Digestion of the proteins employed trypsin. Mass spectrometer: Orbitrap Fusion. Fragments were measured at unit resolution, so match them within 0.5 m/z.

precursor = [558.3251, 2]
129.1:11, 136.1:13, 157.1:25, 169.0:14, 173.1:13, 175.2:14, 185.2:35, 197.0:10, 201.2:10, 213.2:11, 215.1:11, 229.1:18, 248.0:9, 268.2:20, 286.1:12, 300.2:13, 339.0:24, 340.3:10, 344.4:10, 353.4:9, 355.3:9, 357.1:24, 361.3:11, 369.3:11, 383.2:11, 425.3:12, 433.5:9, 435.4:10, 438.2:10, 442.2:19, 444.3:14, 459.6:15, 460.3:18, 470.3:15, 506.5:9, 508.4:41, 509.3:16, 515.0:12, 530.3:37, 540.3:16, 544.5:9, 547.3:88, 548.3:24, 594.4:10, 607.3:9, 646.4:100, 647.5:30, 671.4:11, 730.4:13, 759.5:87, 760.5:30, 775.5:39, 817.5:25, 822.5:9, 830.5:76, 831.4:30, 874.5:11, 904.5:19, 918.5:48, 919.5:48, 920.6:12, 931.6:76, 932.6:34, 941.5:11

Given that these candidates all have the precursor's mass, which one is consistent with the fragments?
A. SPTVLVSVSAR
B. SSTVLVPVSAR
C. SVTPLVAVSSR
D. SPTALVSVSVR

D, SPTALVSVSVR.

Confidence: very high
Explained peaks: [(157.1, "a(2) or y(1)-H2O"), (175.2, "y(1)"), (185.2, "b(2)"), (268.2, "b(3)-H2O"), (286.1, "b(3)"), (357.1, "b(4)"), (361.3, "y(3)"), (442.2, "y(4)-H2O or a(5)"), (460.3, "y(4)"), (470.3, "b(5)"), (515.0, "y(10)(2+)"), (530.3, "y(5)-NH3"), (547.3, "y(5)"), (548.3, "y(5) isotope"), (646.4, "y(6)"), (647.5, "y(6) isotope"), (759.5, "y(7)"), (760.5, "y(7) isotope"), (830.5, "y(8)"), (831.4, "y(8) isotope"), (931.6, "y(9)"), (932.6, "y(9) isotope"), (941.5, "b(10)")]